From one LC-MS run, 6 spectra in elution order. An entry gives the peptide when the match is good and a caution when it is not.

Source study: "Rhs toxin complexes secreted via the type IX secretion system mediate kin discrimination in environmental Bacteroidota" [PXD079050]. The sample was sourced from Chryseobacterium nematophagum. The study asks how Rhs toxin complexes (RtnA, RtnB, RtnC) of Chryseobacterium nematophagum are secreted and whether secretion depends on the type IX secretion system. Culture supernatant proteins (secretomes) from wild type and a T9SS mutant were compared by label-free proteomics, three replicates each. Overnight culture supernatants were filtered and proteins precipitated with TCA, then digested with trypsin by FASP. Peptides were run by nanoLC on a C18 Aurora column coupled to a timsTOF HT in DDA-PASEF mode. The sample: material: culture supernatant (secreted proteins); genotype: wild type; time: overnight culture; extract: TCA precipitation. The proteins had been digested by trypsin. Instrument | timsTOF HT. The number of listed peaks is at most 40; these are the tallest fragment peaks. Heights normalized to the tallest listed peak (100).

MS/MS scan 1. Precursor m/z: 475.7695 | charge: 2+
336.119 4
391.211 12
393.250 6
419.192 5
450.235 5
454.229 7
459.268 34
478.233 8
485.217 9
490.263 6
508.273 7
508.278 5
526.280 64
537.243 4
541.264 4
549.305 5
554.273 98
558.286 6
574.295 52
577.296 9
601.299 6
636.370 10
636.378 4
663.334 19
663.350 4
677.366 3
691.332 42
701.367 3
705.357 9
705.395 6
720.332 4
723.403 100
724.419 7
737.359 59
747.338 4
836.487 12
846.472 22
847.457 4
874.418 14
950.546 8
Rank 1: NISKDFVK
Probability correct: 0.99
Alternative assignments: none
Theoretical neutral mass: 949.5233 Da
Share of listed intensity explained: 25%
Protein match: Glutamine--fructose-6-phosphate aminotransferase [isomerizing] (glmS, A0A3M7L8C3)
Ions assigned:
mz,ion
393.250,y3
478.233,internal-SKDF
490.263,y4-H2O
508.278,y4
541.264,b5-NH3
558.286,b5
636.370,y5
677.366,a6
705.357,b6
705.395,y6-H2O
723.403,y6
836.487,y7
Likely also present: RYAYHYDGLNR, charge 3, m/z 476.56; its peaks: b3 391.211, y4 459.268, b4 554.273, y5 574.295, b5 691.332, y6 737.359, y7 874.418

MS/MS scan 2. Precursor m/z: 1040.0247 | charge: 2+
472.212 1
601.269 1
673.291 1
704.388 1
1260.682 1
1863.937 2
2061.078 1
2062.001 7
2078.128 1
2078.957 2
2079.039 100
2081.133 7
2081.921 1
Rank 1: NTGAQFAELENSLSNKLDK
Probability correct: 0.60
Alternative assignments: something else (prob. 0.40)
Ions assigned:
mz,ion
472.212,b5
601.269,b6-H2O
673.291,b7-NH3
704.388,y6
1260.682,y11
1863.937,y17
2079.039,parent

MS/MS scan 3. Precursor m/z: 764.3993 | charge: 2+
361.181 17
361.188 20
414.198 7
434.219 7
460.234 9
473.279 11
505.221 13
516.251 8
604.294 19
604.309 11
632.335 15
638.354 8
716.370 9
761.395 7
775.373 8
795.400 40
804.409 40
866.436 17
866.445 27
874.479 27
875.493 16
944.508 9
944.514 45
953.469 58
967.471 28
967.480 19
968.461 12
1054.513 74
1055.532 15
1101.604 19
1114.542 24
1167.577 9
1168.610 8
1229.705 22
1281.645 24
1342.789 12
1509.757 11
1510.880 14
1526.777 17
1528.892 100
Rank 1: VFNLTSAYDAAISR
Probability correct: 0.99
Alternative assignments: none
Theoretical neutral mass: 1526.7729 Da
Share of listed intensity explained: 29%
Protein match: Bifunctional purine biosynthesis protein PurH (purH, A0A3M7LAK7)
Ions assigned:
mz,ion
361.188,b3
632.335,y6
795.400,y7
866.436,y8
953.469,y9
1054.513,y10
1281.645,y12
Likely also present: SVIKNIIVLDMAGR, charge 2, m/z 764.95; its peaks: y4 434.219, y7 761.395, y8 874.479, y10 1101.604, y11 1229.705, y12 1342.789

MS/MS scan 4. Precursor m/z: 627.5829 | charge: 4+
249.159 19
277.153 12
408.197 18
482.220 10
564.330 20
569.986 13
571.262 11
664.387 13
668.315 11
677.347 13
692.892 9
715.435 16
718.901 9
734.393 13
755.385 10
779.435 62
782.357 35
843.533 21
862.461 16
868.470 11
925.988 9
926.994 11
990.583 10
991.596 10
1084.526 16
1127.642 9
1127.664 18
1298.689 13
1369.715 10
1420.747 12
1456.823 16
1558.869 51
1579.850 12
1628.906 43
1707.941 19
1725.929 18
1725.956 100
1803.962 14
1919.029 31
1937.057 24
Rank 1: YIMYPNPATETVHFKNIDLIK
Probability correct: 0.99
Alternative assignments: none
Theoretical neutral mass: 2506.2930 Da
Share of listed intensity explained: 62%
Protein match: T9SS C-terminal target domain-containing protein (D1632_17135, A0A3M7L7G4)
Ions assigned:
mz,ion
249.159,a2
277.153,b2
408.197,b3
564.330,y9²⁺
571.262,b4
664.387,y11²⁺
668.315,b5
715.435,y6
779.435,y13²⁺
782.357,b6
843.533,y7
1127.664,y9
1456.823,y12
1628.906,y14
1707.941,y15-H2O
1725.956,y15
1919.029,y17-H2O
1937.057,y17

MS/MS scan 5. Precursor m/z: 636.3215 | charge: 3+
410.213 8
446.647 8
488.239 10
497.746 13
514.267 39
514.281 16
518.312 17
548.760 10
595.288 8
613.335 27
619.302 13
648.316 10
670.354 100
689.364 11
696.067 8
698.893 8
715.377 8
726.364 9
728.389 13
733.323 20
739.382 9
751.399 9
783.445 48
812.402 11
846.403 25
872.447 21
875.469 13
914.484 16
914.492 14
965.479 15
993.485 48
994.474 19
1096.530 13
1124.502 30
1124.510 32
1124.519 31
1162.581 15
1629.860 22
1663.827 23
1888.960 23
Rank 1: YDNRPSLFMLGVGYKF
Probability correct: 0.99
Alternative assignments: none
Theoretical neutral mass: 1905.9447 Da
Share of listed intensity explained: 55%
Ions assigned:
mz,ion
488.239,b8-H2O²⁺
514.267,y4
613.335,y5
619.302,b10²⁺
670.354,y6
689.364,internal-PSLFML
733.323,b6
783.445,y7
846.403,b7
872.447,y15²⁺
914.484,y8
965.479,a8
993.485,b8
1096.530,a9
1124.519,b9

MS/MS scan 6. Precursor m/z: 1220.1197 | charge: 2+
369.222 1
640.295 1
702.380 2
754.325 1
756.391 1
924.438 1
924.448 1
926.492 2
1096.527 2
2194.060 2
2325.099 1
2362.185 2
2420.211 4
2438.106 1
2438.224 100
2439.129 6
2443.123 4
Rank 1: VFNIDIANDLDITAAVNNYSEK
Probability correct: 0.60
Alternative assignments: something else (prob. 0.40)
Ions assigned:
mz,ion
640.295,y5
702.380,b6
754.325,y6
756.391,b7-NH3
924.438,y8
1096.527,y10